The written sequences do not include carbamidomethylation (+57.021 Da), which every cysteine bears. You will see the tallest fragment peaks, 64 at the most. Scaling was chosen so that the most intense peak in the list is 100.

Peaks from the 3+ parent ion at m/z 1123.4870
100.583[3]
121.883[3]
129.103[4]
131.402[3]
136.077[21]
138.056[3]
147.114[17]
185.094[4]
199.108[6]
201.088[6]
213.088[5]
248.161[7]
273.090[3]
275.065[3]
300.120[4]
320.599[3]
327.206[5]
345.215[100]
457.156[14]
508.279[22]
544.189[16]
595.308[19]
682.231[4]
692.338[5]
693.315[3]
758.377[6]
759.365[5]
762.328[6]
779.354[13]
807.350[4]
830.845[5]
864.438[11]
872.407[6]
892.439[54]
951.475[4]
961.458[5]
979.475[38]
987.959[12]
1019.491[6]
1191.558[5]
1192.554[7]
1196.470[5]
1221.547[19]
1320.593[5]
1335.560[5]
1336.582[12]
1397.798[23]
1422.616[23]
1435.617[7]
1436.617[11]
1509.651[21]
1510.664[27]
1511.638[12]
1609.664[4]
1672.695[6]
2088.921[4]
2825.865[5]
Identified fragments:
147.114,y1+
248.161,y2+
345.215,y3+
508.279,y4+
595.308,y5+
758.377,y6+
872.407,y7+
1019.491,y8+
1221.547,y10+
1422.616,y12+
1509.651,y13+
1672.695,y14+
201.088,b2+
779.354,b7+
892.439,b8+
979.475,b9+
1191.558,b11+
1320.593,b12+
1435.617,b13+
1609.664,b15+
129.103,y1-H2O+
327.206,y3-H2O+
1510.664,y27-NH3++
762.328,b7-NH3+
961.458,b9-H2O+
864.438,a8+
951.475,a9+
185.094,int SP
199.108,int PT
213.088,int PD
300.120,int SPD
457.156,int PDED
544.189,int PDEDS
136.077,immonium Y
1192.554,b11+ M+1
1436.617,b13+ M+1
Top hit: AEMGRFSISPDEDSSSYSSNSDFNYSYPTK
Assignment confidence: 99%
Not ruled out: none found
Molecular formula: C144H206N36O56S; Calculated mass: 3367.4099 Da; Precursor mass error: +8.7 ppm; Explained intensity: 81%; Protein match: Sodium-coupled neutral amino acid symporter 2 (SLC38A2, Q96QD8); Taxon: Homo sapiens

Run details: organism=Homo sapiens. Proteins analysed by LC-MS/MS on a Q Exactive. Protease: trypsin. Fragmentation used: HCD.